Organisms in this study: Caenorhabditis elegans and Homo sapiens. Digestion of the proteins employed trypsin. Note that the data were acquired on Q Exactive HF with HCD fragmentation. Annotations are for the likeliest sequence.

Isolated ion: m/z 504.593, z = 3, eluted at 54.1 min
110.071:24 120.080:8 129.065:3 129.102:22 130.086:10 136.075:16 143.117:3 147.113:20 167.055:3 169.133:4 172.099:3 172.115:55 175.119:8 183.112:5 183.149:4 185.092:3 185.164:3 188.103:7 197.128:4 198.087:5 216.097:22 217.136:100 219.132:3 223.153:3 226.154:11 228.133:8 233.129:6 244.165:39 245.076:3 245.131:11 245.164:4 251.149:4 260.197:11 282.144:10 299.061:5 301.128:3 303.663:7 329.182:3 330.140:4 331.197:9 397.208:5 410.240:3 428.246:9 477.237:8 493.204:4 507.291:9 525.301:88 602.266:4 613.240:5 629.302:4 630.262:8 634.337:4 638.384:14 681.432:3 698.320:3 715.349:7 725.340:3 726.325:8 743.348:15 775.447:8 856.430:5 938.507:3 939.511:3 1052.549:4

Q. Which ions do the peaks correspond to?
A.
y1 147.113
y2 244.165
y3 331.197
y4 428.246
y5 525.301
y6 638.384
y7 775.447
y8 938.507
y9 1052.549
b2 245.131
y1-H2O 129.102
y1-NH3 130.086
y2-H2O 226.154
y4-H2O 410.240
y5-H2O 507.291
a2 217.136
internal PS 185.092
internal NT-CO 188.103
internal NT-H2O 198.087
internal NT 216.097
internal HL-CO 223.153
internal LN 228.133
internal HL 251.149
internal PPS 282.144
internal YH 301.128
internal LNT 329.182
internal NTN 330.140
internal NTNY 493.204
Imm-H 110.071
Imm-Y 136.075
y8 iso1 939.511

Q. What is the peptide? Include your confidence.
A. MLNTNYHLPPSPK
Match probability: 99%
Also possible: none

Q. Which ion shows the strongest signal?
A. Peak m/z 217.136 -> a2: the first 2 residues (ML), charge 1+, minus CO.